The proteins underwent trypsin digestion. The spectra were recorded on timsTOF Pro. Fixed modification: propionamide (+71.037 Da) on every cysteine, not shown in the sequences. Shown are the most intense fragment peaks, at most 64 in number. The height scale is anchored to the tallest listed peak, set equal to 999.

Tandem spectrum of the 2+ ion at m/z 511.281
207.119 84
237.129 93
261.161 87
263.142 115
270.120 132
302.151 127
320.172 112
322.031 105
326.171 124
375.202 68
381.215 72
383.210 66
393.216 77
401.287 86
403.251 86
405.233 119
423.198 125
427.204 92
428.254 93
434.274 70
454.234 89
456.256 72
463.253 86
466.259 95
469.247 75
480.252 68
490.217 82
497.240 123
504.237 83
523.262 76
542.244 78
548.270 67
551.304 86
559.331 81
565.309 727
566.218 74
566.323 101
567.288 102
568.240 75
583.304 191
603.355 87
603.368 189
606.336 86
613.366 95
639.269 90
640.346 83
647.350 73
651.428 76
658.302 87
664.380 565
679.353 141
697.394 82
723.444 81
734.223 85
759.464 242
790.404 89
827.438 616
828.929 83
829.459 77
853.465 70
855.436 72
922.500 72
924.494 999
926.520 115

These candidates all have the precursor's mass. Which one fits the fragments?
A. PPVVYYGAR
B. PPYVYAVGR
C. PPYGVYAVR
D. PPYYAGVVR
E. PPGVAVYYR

The answer is B, PPYVYAVGR.

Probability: 99%
Annotation: 565.309 y5+ | 664.380 y6+ | 827.438 y7+ | 924.494 y8+ | 790.404 b7+ | 647.350 y6-NH3+ | 454.234 y8-NH3++ | 497.240 YVYA internal